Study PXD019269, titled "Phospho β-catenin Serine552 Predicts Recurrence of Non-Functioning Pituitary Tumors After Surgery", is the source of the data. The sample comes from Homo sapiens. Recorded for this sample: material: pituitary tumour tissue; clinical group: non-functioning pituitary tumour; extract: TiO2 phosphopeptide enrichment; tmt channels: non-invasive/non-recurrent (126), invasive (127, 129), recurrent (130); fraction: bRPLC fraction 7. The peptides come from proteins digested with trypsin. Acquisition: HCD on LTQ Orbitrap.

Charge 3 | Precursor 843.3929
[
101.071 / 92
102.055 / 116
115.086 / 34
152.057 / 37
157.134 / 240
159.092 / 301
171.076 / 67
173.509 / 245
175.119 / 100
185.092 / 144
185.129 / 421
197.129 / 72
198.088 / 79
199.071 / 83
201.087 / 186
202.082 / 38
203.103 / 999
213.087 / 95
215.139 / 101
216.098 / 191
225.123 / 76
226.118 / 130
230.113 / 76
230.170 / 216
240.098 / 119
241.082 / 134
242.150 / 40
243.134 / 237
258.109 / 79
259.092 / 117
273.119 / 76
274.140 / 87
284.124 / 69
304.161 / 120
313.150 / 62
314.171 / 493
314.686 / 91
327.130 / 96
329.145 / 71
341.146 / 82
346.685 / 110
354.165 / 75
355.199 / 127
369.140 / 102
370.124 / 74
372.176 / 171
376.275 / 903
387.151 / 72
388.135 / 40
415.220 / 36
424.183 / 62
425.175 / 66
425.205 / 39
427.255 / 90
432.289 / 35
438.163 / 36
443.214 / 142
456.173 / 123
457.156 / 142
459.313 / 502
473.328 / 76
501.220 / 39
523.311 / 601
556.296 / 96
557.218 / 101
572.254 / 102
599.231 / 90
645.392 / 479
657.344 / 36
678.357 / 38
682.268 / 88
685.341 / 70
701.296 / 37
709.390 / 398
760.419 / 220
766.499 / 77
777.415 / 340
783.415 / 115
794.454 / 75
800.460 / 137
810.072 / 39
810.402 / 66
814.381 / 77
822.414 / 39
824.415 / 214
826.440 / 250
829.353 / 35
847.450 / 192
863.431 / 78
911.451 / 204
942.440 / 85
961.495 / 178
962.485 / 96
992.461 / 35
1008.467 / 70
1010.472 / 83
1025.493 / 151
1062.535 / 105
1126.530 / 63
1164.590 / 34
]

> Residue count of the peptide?
Length: 20 residues.

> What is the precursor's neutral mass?
Applying (m/z − 1.00728) × 3 yields 2527.157 Da.

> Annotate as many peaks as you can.
376.275 → y1 +K(+229.16)
523.311 → y2 +M(+15.99)
709.390 → y3 +W
355.199 → y3++
824.415 → y4 +D
911.451 → y5 +S
1025.493 → y6 +N
1126.530 → y7 +T
185.129 → b2 +IA
314.171 → b3 +E
427.255 → b4 +L
556.296 → b5 +E
685.341 → b6 +E
814.381 → b7 +E
942.440 → b8 +Q
459.313 → y2-CH4SO
645.392 → y3-CH4SO
346.685 → y3-NH3++
760.419 → y4-CH4SO
847.450 → y5-CH4SO
961.495 → y6-CH4SO
1008.467 → y6-NH3
1062.535 → y7-CH4SO
157.134 → a2
657.344 → a6
273.119 → internal SQG
354.165 → internal ELE-H2O
369.140 → internal EEQ-H2O
370.124 → internal EEE-H2O
372.176 → internal ELE
387.151 → internal EEQ
388.135 → internal EEE
443.214 → internal AELE
501.220 → internal ELEE
101.071 → imm(Q)
102.055 → imm(E)
159.092 → imm(W)
230.170 → tag ion

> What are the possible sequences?
1. IAELEEEQSQGSTTNSDWM(+15.99)K(+229.16) [0.99]

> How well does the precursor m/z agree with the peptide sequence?
By calculation the m/z is 843.3935, which means an error of -0.7 ppm.

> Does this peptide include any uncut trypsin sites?
There are none.